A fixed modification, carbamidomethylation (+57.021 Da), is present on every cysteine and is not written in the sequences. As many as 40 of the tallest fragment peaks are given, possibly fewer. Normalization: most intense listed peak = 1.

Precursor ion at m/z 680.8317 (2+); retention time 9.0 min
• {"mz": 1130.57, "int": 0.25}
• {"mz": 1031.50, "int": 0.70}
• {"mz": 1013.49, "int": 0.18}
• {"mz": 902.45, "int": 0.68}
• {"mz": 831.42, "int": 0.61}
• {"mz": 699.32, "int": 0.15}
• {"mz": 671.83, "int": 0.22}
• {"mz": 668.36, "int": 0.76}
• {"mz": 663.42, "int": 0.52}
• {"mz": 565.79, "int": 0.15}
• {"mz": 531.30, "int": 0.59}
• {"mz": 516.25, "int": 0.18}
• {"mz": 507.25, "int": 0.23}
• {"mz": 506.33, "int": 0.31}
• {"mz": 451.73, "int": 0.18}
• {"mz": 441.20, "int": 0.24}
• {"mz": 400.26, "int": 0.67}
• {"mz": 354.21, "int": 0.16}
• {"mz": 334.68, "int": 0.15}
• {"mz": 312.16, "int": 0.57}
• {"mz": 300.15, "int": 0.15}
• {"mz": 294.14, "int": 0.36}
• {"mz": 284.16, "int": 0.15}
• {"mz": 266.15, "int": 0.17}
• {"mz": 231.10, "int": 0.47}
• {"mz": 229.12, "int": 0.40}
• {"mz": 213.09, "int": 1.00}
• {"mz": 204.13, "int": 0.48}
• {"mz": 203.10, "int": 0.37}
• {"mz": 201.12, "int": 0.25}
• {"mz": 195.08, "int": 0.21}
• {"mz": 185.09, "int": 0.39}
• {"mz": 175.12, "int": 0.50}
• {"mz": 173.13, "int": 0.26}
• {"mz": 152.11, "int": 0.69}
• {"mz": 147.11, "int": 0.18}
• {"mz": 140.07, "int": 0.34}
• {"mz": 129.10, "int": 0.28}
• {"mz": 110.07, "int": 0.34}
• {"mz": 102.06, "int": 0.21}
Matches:
1) ETVEAYHMK(+68.03)GK [confident, 99%]
Modifications: crotonylation on K9
Formula: C60H93N15O19S
Mass error: -0.3 ppm
Cleavages seen: 9 of 10
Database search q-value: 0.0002
Measured neutral mass: 1359.649 Da
Annotated peaks:
102.06,a1
110.07,immonium H
129.10,y1-H2O
147.11,y1
173.13,int. TV-CO
201.12,int. TV
203.10,a2
204.13,y2
213.09,b2-H2O
229.12,int. VE
231.10,b2
300.15,int. VEA
312.16,b3-H2O
334.68,y5^2+
400.26,y3
441.20,b4-H2O
451.73,y7^2+
507.25,y8-H2O^2+
516.25,y8^2+
531.30,y4
565.79,y9^2+
668.36,y5
671.83,parent-H2O^2+
831.42,y6
902.45,y7
1013.49,y8-H2O
1031.50,y8
1130.57,y9

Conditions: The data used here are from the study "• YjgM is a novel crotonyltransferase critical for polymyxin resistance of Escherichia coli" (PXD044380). The biological material was derived from Escherichia coli. Whole-cell protein digested with trypsin; crotonyl-lysine peptides enriched with anti-crotonyl resin; nanoLC on a 15 cm C18 column with a 40 min gradient; NSI Q Exactive Plus MS/MS. Recorded for this sample: material: whole-cell protein; genotype: wild type; extract: crotonyl-lysine peptide enrichment. Protein cleavage by trypsin. Tandem mass spectra were obtained by HCD.